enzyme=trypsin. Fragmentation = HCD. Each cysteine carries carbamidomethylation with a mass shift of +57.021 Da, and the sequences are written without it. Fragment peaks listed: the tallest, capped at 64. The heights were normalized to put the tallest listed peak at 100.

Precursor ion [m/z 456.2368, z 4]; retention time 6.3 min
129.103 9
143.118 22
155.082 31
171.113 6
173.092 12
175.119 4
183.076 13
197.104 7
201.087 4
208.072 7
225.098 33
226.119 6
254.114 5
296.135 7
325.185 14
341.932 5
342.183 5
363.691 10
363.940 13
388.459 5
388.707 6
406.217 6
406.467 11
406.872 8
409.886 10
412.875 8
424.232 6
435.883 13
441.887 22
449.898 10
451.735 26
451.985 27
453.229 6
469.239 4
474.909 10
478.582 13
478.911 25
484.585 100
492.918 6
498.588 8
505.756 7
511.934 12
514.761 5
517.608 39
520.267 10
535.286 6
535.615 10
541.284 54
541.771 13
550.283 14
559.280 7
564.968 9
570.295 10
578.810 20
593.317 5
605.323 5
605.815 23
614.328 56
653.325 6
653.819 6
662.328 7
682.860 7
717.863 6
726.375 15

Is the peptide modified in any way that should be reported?
No reportable modification.

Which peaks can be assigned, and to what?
{"y9++": 578.81, "y10++": 614.33, "y10+++": 409.89, "y11++": 682.86, "y12++": 726.38, "y12+++": 484.59, "y13+++": 517.61, "y13++++": 388.46, "y14+++": 541.28, "y14++++": 406.22, "y15+++": 564.97, "b2": 201.09, "b15+++": 559.28, "y1-H2O": 129.10, "y9-NH3++": 570.30, "y10-H2O++": 605.32, "y10-NH3++": 605.82, "y12-NH3++": 717.86, "b2-H2O": 183.08, "b3-H2O": 254.11, "a2": 173.09, "p-H2O++++": 451.74, "p-NH3++++": 451.99, "int. AV-CO": 143.12, "int. AV": 171.11, "int. SH-CO": 197.10, "int. SH": 225.10, "int. SHA": 296.14, "y13++++ isotope": 388.71, "y14++++ isotope": 406.47}

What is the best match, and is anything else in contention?
EAAVSHAGSMHRERRK - 99%